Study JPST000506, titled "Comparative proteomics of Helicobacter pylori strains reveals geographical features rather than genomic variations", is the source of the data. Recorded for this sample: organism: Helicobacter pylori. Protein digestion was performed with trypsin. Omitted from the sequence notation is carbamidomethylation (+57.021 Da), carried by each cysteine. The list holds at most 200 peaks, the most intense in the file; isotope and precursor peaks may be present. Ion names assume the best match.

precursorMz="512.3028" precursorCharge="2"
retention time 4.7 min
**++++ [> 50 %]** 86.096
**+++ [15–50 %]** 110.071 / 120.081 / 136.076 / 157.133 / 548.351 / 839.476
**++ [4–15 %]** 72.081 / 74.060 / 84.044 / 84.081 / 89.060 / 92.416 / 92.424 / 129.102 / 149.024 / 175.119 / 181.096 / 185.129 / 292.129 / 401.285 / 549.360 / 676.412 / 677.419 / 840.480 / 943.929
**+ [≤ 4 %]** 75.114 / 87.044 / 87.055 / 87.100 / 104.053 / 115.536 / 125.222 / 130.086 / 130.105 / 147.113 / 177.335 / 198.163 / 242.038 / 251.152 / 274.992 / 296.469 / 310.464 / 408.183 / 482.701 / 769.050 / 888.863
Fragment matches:
* 86.096 = immonium L/I
* 136.076 = immonium Y
* 157.133 = a2
* 548.351 = y4
* 120.081 = immonium F
* 839.476 = y6
* 840.480 = y6 13C
* 401.285 = y3
* 84.044 = immonium Q-NH3
* 175.119 = y1
* 676.412 = y5
* 185.129 = b2
* 677.419 = y5 13C
* 292.129 = int(YQ)
* 87.100 = immonium L/I 13C
Candidate: ALYQFILR
Probability correct: 0.98
Modifications: none | Chemical formula: C50H78N12O11 | Theoretical neutral mass: 1022.5913 Da | Share of listed intensity explained: 61% | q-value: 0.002 | Residues the ladder does not order: A1-L2